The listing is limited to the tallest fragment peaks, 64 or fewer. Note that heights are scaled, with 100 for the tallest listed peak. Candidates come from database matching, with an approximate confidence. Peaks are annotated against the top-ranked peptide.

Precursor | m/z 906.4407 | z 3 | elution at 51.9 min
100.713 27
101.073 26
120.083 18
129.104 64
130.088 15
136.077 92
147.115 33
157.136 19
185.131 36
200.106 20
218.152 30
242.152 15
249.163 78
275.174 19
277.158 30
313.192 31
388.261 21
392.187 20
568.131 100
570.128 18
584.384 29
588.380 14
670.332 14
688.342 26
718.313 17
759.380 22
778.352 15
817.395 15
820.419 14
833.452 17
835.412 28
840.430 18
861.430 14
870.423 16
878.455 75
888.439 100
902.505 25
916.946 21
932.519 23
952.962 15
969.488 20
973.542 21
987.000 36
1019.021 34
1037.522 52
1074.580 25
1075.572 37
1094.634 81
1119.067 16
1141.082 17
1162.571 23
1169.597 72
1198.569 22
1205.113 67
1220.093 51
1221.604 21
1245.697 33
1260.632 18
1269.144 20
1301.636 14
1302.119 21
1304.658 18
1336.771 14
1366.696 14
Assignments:
- 101.073: imm Q
- 120.083: imm F
- 129.104: y1-H2O
- 130.088: y1-NH3
- 136.077: imm Y
- 147.115: y1
- 275.174: y2
- 388.261: y3
- 588.380: y5
- 840.430: y15^2
- 902.505: y8
- 973.542: y9
- 1074.580: y10
Candidate: FTKPDQSYAELESM(+15.99)TANAESILQK (90%)
Modified residues: oxidation on M14; Formula: C117H185N29O43S; Intensity explained: 20%; Backbone bonds with an ion: 8 of 23; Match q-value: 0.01; Stretches of unproven order: F1-A9, E10-M14, N17-E19, S20-I21

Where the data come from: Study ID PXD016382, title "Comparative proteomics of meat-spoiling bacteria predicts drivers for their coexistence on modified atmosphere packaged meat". Sample details: material: bacterial cells; medium: meat simulation medium; time: exponential growth phase. Protein cleavage by trypsin. Measured on Q Exactive HF-X (HCD).